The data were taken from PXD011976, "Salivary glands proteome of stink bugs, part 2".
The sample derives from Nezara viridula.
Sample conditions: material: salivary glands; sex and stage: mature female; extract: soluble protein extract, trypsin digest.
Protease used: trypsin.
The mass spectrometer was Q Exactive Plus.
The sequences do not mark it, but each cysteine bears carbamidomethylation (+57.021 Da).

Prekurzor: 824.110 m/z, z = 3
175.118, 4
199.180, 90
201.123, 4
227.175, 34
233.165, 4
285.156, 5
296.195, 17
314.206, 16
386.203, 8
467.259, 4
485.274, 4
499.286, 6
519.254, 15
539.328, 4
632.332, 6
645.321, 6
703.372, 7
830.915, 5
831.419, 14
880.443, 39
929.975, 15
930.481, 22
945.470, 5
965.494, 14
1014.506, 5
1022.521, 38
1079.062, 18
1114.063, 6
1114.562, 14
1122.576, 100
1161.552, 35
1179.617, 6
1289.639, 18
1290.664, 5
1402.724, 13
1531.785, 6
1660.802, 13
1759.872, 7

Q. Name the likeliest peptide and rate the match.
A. IISLNAVVEELKSENQALNTER
Est. probability: 99%

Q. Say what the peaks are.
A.
| m/z | ion |
|---|---|
| 175.118 | y_1 |
| 199.180 | a_2 |
| 201.123 | int(IS) |
| 227.175 | b_2 |
| 285.156 | int(NAV) |
| 296.195 | b_3-H2O |
| 314.206 | b_3 |
| 386.203 | int(SLNA) |
| 519.254 | y_4 |
| 632.332 | y_5 |
| 645.321 | y_11²⁺ |
| 703.372 | y_6 |
| 830.915 | y_14²⁺ |
| 831.419 | y_7 |
| 880.443 | y_15²⁺ |
| 929.975 | y_16²⁺ |
| 930.481 | y_16²⁺+i |
| 945.470 | y_8 |
| 965.494 | y_17²⁺ |
| 1022.521 | y_18²⁺ |
| 1079.062 | y_19²⁺ |
| 1114.063 | y_20-NH3²⁺ |
| 1114.562 | y_20-NH3²⁺+i |
| 1122.576 | y_20²⁺ |
| 1161.552 | y_10 |
| 1289.639 | y_11 |
| 1402.724 | y_12 |
| 1531.785 | y_13 |
| 1660.802 | y_14 |
| 1759.872 | y_15 |

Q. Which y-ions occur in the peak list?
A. y1, y4, y5, y6, y7, y8, y10, y11, y12, y13, y14, y15, y16, y17, y18, y19 and y20.

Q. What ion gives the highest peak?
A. mz=1122.576; ion=y_20²⁺; description=the last 20 residues (SLNAVVEELKSENQALNTER), charge 2+